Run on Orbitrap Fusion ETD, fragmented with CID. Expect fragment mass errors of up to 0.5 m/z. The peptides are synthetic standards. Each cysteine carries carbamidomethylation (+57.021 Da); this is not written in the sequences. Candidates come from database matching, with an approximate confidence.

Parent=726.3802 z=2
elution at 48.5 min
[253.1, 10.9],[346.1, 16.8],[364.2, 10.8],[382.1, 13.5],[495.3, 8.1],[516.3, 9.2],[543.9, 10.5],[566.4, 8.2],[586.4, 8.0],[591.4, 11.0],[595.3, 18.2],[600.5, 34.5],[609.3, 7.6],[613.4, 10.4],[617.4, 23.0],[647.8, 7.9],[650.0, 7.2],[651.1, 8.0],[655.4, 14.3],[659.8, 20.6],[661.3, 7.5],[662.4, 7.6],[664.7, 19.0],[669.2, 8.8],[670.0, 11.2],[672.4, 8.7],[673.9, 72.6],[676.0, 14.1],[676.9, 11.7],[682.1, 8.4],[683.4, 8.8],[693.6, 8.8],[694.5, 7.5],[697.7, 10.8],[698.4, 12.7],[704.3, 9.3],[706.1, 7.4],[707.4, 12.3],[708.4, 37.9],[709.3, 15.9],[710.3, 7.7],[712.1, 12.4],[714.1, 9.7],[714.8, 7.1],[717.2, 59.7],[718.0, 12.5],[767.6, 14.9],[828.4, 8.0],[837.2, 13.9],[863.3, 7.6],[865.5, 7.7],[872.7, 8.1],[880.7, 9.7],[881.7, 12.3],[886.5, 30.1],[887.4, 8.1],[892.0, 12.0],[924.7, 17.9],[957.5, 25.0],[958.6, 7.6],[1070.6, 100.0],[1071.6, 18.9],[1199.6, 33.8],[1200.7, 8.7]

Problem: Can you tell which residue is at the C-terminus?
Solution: Serine, i.e. S.

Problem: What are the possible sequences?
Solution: GPLTFRDVAIEFS
Match probability: 99%

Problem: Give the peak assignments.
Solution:
253.1,y2
382.1,y3
495.3,y4
516.3,b5
600.5,b11++
655.4,b6-NH3
672.4,b6
673.9,b12++
717.2,prec-H2O++
886.5,b8
887.4,b8 isotope
957.5,b9
958.6,b9 isotope
1070.6,b10
1071.6,b10 isotope
1199.6,b11
1200.7,b11 isotope

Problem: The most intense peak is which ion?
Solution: m/z 1070.6 is identified as b10, representing the first 10 residues (GPLTFRDVAI), charge 1+.

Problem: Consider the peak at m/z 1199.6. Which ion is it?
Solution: m/z 1199.6 is assigned as b11, that is, the first 11 residues (GPLTFRDVAIE), charge 1+.